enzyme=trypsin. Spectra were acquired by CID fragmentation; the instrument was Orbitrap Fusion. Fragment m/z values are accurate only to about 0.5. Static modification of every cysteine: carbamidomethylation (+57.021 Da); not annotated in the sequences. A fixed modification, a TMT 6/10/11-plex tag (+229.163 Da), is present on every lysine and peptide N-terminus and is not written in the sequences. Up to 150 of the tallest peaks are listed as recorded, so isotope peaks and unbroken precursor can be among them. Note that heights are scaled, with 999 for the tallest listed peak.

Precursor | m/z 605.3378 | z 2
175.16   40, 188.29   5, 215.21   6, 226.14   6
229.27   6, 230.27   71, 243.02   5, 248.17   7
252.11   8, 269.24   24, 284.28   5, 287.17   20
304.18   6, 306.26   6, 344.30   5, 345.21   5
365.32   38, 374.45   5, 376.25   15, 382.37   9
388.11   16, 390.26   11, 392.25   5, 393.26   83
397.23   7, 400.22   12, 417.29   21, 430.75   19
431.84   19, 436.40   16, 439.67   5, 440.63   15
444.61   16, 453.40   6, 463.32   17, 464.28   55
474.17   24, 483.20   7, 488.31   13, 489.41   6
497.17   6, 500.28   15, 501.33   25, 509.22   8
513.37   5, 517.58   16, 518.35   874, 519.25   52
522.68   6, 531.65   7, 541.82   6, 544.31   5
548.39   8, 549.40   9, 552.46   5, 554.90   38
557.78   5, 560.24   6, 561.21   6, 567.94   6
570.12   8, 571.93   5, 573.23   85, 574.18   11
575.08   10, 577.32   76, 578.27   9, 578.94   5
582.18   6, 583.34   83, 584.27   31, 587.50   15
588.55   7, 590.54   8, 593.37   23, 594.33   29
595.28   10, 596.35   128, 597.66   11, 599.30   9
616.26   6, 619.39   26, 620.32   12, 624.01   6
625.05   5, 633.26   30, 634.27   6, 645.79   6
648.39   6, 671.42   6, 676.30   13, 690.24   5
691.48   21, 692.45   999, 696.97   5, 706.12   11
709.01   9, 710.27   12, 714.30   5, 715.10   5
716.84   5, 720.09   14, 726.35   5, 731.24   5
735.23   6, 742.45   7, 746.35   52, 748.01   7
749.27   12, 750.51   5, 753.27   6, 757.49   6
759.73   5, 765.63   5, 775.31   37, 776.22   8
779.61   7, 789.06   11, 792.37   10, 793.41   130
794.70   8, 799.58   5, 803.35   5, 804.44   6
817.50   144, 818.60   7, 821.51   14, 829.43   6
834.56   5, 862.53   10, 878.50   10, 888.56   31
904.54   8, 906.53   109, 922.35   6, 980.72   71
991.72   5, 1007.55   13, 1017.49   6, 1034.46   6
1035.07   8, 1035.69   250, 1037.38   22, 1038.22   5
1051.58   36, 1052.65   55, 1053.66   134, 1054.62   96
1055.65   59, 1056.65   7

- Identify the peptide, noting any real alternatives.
  YALDTLER
Conf.: 0.99
Close rivals: n/a

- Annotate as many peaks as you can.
  175.16 is y1 | 287.17 is y2-17 | 365.32 is a1 | 393.26 is b1 | 417.29 is y3 | 464.28 is b2 | 501.33 is y4-17 | 518.35 is y4 | 519.25 is y4 13C | 577.32 is b3 | 578.27 is b3 13C | 596.35 is p-18(2+) | 633.26 is y5 | 634.27 is y5 13C | 692.45 is b4 | 746.35 is y6 | 793.41 is b5 | 817.50 is y7 | 818.60 is y7 13C | 888.56 is b6-18 | 906.53 is b6 | 1035.69 is b7

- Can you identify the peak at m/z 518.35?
  The signal at m/z 518.35 corresponds to y4, namely the last 4 residues (TLER), charge 1+.